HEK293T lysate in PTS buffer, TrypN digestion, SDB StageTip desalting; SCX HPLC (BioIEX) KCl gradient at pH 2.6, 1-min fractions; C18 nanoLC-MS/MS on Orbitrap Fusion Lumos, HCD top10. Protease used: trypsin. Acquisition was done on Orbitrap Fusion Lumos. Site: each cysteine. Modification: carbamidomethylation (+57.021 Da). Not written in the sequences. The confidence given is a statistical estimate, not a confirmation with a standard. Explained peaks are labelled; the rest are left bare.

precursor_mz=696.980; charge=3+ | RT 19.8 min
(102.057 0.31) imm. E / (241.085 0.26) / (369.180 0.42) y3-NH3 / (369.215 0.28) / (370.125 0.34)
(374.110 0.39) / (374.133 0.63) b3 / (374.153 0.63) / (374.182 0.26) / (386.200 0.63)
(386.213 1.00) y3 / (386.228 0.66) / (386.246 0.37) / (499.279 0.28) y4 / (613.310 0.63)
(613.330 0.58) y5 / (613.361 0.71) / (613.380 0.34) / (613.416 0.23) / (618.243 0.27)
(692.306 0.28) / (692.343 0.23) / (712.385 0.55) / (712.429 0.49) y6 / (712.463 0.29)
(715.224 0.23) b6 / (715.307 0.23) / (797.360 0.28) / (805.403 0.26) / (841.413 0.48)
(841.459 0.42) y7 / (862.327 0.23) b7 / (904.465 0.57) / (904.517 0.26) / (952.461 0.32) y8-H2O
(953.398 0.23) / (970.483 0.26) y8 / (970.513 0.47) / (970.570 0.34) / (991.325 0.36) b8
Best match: PEM[+15.9949]PEDM[+15.9949]EQEEVNIPNR, 99%
Mods: oxidation on M3 and oxidation on M7
Molecular formula: C84H133N23O35S2
Calculated monoisotopic mass: 2087.8776 Da
Explained intensity: 35%
Backbone bonds with an ion: 10 of 16
Observed mass: 2087.918 Da